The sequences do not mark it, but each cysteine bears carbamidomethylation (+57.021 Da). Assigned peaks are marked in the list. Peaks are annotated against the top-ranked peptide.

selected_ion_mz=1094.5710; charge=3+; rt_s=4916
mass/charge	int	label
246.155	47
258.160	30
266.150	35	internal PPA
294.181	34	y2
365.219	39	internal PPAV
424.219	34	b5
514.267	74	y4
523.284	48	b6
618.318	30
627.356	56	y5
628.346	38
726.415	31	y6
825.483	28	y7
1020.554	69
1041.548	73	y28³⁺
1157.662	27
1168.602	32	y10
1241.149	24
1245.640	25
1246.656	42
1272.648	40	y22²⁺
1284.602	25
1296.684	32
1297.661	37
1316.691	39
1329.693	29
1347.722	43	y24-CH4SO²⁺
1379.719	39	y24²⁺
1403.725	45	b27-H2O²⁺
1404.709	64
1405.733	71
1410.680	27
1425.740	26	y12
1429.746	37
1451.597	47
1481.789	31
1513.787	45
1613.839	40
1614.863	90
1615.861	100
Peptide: TGPPAVTLSTVEEANKM[Oxidation]IEKDEVVVIGYFK with an M+1 precursor 0.80

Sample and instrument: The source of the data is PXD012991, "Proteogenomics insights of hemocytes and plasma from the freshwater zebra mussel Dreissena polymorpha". Sample species: Dreissena polymorpha. Protease: trypsin. For these measurements the instrument was Q Exactive.